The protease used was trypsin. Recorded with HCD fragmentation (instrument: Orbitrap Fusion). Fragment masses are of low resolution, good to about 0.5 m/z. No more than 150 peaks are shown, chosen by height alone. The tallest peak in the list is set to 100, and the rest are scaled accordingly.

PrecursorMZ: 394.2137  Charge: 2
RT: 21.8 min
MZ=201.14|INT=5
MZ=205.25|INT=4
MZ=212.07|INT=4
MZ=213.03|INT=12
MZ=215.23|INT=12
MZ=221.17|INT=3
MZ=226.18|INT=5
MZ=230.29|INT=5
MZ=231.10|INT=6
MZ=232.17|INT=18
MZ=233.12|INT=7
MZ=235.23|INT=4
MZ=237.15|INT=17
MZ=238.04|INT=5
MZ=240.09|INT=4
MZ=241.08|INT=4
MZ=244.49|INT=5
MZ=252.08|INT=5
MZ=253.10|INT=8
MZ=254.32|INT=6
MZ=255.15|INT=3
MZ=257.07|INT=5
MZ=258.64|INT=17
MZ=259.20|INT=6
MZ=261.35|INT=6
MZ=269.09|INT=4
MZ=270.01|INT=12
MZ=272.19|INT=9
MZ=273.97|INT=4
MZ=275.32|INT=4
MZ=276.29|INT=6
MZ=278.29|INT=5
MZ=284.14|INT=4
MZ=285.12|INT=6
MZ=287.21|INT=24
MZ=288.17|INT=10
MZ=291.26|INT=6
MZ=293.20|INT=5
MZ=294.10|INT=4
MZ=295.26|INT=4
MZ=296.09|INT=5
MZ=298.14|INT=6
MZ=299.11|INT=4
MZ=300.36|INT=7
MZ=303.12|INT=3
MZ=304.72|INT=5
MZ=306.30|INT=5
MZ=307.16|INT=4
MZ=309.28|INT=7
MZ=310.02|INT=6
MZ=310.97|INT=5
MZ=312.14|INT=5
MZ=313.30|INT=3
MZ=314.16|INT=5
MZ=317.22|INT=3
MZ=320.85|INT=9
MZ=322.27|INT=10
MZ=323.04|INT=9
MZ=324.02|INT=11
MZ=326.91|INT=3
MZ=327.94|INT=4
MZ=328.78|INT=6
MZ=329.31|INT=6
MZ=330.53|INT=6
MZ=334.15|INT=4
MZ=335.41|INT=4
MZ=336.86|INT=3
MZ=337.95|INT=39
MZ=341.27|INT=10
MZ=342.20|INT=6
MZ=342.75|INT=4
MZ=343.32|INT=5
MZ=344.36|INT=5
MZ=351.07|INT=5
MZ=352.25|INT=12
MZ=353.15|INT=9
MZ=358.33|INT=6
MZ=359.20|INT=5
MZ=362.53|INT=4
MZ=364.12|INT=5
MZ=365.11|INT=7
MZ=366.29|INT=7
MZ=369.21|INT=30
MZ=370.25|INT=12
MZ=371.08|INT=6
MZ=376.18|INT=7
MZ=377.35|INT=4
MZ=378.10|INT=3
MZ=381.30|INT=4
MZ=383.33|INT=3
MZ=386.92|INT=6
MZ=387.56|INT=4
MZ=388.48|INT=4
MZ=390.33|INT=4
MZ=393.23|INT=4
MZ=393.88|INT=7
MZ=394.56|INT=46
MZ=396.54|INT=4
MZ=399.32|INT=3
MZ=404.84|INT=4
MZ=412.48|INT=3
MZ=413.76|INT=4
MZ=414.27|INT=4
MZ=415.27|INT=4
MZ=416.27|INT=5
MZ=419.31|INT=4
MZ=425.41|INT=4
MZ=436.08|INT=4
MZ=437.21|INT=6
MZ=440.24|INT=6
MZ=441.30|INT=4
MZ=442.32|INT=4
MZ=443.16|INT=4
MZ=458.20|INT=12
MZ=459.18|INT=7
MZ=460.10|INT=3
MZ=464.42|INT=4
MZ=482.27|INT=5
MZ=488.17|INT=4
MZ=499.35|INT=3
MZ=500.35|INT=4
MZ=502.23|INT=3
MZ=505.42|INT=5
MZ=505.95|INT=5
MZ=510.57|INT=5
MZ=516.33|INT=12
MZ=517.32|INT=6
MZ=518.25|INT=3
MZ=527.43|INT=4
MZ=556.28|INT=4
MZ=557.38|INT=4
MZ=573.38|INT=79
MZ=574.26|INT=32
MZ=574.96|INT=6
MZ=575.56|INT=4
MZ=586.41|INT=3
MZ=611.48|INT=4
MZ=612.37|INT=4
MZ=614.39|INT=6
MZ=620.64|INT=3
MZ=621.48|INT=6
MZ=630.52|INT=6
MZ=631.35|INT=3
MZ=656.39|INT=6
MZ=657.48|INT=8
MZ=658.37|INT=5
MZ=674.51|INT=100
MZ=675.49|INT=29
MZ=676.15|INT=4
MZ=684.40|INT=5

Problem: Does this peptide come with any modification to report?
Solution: No modification to report.

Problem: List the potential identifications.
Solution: ITGFHGR
Posterior probability: 0.90

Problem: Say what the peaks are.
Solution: 215.23 -> b2, 232.17 -> y2, 272.19 -> b3, 287.21 -> y5^2+, 337.95 -> y6^2+, 352.25 -> y3-NH3, 369.21 -> y3, 419.31 -> b4, 516.33 -> y4, 517.32 -> y4 isotope, 573.38 -> y5, 574.26 -> y5 isotope, 674.51 -> y6, 675.49 -> y6 isotope

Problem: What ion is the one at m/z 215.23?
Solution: The signal at m/z 215.23 corresponds to b2, namely the first 2 residues (IT), charge 1+.

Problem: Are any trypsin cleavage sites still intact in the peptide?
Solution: Count: 0.